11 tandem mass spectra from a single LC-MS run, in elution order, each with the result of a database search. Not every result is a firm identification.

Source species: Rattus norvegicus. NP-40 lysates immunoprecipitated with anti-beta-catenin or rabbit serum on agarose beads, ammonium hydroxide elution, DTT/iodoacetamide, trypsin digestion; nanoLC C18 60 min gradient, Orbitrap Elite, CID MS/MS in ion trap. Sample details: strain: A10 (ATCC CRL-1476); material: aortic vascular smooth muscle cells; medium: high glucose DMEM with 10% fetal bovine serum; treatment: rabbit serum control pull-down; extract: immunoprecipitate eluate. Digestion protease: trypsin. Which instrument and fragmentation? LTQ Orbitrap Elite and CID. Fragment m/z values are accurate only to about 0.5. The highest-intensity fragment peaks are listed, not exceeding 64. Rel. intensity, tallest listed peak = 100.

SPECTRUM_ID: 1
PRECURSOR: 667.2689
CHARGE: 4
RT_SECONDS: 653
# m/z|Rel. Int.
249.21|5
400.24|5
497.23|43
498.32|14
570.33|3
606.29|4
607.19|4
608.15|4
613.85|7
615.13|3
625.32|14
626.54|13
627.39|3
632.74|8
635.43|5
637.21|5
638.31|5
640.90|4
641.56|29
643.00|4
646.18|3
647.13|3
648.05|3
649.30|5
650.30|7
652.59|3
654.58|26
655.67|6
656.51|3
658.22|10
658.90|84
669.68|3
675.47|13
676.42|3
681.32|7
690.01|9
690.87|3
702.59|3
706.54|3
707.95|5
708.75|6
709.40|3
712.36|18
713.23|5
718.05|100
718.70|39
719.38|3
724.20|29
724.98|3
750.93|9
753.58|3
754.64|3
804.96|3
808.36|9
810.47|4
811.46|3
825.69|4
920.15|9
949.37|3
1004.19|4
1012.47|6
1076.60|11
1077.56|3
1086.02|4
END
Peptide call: no confident match

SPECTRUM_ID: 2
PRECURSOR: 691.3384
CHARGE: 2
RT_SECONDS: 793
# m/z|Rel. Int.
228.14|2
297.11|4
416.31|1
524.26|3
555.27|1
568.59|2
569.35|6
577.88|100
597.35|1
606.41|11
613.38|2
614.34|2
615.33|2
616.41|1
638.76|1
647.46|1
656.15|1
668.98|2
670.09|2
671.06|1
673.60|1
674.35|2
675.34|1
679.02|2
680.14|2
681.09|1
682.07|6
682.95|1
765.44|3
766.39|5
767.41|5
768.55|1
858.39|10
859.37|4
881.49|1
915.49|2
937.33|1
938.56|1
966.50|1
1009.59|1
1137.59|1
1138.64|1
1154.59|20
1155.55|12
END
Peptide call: [Carbamidomethyl]-VAPAQPSEEGPSR 0.40
Explained peaks: y8 858.39; y11 1154.59; y11++ 577.88; y12++ 613.38; b2 228.14; b5 524.26; b9 966.50; a3 297.11; y8 isotope 859.37; y11 isotope 1155.55

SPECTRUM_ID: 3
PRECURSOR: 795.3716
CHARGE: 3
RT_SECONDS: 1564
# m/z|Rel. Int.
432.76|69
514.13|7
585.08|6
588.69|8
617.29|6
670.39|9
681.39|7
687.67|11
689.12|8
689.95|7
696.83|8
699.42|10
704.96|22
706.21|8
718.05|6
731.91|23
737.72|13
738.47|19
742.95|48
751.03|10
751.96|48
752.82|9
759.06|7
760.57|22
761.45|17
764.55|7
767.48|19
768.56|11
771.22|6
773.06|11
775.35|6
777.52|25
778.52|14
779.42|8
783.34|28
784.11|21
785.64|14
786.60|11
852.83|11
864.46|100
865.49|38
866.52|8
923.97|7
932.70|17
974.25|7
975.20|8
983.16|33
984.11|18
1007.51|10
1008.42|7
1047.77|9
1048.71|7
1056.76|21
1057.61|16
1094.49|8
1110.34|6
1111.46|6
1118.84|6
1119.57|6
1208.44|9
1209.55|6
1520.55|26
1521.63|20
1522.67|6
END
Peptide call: [Carbamidomethyl]-GGGGPGGGGPGGGGASGGPSQPPGGGGPGIR 0.35
Explained peaks: y8 670.39; y9 767.48; y10 864.46; y10++ 432.76; y14++ 617.29; b15 1007.51; b16 1094.49; b18 1208.44; b20++ 696.83; b21 1520.55; y19-H2O++ 773.06; b21-H2O++ 751.96; y9 isotope 768.56; y10 isotope 865.49; b15 isotope 1008.42; b18 isotope 1209.55; b21 isotope 1521.63

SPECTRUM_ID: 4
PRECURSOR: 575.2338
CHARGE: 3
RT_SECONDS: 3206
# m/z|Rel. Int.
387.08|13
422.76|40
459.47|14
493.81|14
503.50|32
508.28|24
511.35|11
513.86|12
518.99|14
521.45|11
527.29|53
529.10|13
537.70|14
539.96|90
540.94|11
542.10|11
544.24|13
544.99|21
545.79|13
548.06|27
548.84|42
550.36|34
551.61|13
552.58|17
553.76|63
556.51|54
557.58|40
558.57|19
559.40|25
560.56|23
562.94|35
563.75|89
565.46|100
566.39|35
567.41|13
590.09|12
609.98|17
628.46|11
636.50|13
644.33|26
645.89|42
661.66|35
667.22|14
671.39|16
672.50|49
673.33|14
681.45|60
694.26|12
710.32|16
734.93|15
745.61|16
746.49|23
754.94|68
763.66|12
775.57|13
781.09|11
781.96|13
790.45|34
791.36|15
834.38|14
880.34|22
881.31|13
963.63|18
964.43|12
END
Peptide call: GSAFAIGSDGLC[Carbamidomethyl]C[Carbamidomethyl]QSR with a calcium ion in place of two protons (+37.947 Da) (unlocalised) 0.90
Explained peaks: y4 550.36; y5 710.32; y7 880.34; y11++ 645.89; y12++ 681.45; y13++ 754.94; y14++ 790.45; b9++ 422.76; b15++ 775.57; y7 isotope 881.31

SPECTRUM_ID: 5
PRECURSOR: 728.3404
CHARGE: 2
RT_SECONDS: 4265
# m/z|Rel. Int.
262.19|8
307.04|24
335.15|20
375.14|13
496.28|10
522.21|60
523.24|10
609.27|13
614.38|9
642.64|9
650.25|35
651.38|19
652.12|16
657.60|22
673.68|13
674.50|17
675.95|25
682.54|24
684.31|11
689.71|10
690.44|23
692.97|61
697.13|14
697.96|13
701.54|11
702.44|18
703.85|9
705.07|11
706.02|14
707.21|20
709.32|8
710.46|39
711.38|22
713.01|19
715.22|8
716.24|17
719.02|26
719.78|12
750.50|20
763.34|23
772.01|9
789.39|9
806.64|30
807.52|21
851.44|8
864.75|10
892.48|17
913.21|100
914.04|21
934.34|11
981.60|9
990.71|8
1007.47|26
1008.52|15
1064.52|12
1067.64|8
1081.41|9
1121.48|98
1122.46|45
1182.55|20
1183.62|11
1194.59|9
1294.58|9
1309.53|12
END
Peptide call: [Carbamidomethyl]-NYNDELQFLDK 0.85
Stretches of unproven order: N1-Y2
Explained peaks: y2 262.19; y3 375.14; y4 522.21; y5 650.25; y6 763.34; y7 892.48; y8 1007.47; y9 1121.48; b2 335.15; b7 934.34; b8 1081.41; b9 1194.59; b10 1309.53; a2 307.04; y4 isotope 523.24; y5 isotope 651.38; y8 isotope 1008.52; y9 isotope 1122.46

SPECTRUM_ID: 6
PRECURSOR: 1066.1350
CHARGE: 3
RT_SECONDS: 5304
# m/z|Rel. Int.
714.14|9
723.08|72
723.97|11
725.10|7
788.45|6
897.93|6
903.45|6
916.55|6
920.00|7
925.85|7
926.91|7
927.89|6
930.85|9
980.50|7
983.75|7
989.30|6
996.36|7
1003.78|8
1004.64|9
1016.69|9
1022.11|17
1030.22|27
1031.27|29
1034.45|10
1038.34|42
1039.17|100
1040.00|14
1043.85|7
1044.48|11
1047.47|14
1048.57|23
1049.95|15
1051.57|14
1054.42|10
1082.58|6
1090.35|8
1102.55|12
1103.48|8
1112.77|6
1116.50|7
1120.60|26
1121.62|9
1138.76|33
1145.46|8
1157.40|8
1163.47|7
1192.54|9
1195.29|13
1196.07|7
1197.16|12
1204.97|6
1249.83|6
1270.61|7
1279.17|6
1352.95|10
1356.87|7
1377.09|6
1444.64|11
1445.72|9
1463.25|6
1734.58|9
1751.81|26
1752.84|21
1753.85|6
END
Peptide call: DNSDFDLLTVSETANEPPQDEGNSFNSPR as its M+1 isotope 0.15; alternatively DNSDFDLLTVSETAN[Deamidated]EPPQDEGNSFNSPR 0.15; alternatively DNSDFDLLTVSETANEPPQDEGN[Deamidated]SFNSPR 0.10; alternatively DNSDFDLLTVSETANEPPQDEGNSFN[Deamidated]SPR 0.05
Explained peaks, assuming the first: y13 1444.64; y13++ 723.08; y17++ 930.85; y19++ 1038.34; y21++ 1138.76; y22++ 1195.29; b10 1120.60; b16 1751.81; b8-NH3 903.45; b10-H2O 1102.55; b10 isotope 1121.62; y13 isotope 1445.72; b16 isotope 1752.84

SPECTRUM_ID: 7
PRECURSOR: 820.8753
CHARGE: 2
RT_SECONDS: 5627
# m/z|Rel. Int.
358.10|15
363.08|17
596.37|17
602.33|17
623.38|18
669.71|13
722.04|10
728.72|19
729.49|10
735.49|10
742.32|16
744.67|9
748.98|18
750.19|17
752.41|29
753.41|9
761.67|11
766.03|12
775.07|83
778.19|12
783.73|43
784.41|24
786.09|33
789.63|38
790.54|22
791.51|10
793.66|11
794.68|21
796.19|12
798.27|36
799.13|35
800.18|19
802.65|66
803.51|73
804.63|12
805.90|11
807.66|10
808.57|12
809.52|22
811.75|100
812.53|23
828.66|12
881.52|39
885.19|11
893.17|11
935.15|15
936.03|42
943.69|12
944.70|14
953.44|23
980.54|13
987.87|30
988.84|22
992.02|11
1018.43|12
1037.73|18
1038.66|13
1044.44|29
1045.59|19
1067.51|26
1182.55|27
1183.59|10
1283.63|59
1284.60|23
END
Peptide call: [Carbamidomethyl]-WNTDSVEEFLSEK 0.70
Explained peaks: y3 363.08; y5 623.38; y6 752.41; y7 881.52; y8 980.54; y9 1067.51; y10 1182.55; y11 1283.63; b2 358.10; b8 1018.43; b6-H2O 742.32; prec-H2O++ 811.75; y6 isotope 753.41; y10 isotope 1183.59; y11 isotope 1284.60

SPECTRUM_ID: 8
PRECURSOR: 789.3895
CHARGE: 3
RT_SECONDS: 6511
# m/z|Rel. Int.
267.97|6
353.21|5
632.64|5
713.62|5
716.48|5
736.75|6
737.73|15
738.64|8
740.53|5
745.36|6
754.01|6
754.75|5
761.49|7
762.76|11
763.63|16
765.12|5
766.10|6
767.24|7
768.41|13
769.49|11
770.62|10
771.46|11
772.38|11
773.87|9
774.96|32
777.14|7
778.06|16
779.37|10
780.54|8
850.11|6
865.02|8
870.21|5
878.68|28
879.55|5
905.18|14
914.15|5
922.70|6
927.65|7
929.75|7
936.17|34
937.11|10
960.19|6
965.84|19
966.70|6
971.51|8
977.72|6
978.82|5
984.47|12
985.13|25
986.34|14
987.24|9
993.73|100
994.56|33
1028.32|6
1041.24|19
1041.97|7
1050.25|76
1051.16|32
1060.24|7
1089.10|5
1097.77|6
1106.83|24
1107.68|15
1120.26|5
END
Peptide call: unidentified

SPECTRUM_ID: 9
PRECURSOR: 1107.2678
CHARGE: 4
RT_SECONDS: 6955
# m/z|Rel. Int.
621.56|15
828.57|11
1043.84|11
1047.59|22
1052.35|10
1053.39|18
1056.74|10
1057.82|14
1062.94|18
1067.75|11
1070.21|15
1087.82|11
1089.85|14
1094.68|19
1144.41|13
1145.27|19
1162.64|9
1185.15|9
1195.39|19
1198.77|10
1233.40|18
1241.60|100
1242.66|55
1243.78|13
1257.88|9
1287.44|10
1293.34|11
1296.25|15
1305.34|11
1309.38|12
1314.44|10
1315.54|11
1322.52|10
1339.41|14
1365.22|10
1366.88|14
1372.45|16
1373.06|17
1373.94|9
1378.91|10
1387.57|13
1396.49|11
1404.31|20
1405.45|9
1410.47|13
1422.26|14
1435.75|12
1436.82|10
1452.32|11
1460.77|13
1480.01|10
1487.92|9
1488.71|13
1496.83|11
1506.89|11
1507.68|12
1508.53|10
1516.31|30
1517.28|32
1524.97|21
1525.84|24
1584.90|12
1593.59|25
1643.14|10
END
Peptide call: not identified

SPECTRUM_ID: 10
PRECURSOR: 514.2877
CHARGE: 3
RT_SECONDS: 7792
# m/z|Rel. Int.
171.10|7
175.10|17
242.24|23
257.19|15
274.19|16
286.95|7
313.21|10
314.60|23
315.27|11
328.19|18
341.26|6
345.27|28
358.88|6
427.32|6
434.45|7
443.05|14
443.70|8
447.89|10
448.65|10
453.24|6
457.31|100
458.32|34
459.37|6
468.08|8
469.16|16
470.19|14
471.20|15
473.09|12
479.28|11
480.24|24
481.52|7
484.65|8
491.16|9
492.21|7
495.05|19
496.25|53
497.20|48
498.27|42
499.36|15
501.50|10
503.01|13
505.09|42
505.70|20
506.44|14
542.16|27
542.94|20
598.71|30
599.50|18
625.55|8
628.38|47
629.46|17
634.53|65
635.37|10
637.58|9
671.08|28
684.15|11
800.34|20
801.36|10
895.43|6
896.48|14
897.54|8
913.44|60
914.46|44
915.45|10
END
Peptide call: [Carbamidomethyl]-QEAIDWLLGLAVR 0.70
Explained peaks: y1 175.10; y2 274.19; y3 345.27; y4 458.32; y6 628.38; y6++ 314.60; b6 800.34; b7 913.44; b7++ 457.31; b10++ 598.71; b11++ 634.53; b12++ 684.15; y2-NH3 257.19; y3-NH3 328.19; b7-H2O 895.43; b11-H2O++ 625.55; a4 471.20; y4 isotope 459.37; y6 isotope 629.46; b6 isotope 801.36; b7 isotope 914.46

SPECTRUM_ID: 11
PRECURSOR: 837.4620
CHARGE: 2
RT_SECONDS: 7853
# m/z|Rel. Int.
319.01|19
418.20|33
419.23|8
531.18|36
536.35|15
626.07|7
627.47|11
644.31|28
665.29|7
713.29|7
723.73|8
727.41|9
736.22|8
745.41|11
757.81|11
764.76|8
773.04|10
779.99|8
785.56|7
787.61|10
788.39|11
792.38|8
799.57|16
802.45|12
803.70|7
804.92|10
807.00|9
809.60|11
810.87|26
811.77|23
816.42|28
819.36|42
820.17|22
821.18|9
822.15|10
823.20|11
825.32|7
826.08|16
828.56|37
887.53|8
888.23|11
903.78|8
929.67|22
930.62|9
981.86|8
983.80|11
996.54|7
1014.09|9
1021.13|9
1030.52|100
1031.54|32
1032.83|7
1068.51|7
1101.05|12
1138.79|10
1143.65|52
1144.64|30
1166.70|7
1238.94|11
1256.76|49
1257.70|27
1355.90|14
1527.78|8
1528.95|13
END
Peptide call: [Carbamidomethyl]-FNVLLTTYEYIIK 0.70
Explained peaks: y4 536.35; y5 665.29; y7 929.67; y8 1030.52; y9 1143.65; y10 1256.76; y11 1355.90; b2 319.01; b3 418.20; b4 531.18; b5 644.31; b6 745.41; b9 1138.79; b12 1527.78; b5-NH3 627.47; b6-H2O 727.41; b3 isotope 419.23; y7 isotope 930.62; y8 isotope 1031.54; y9 isotope 1144.64; y10 isotope 1257.70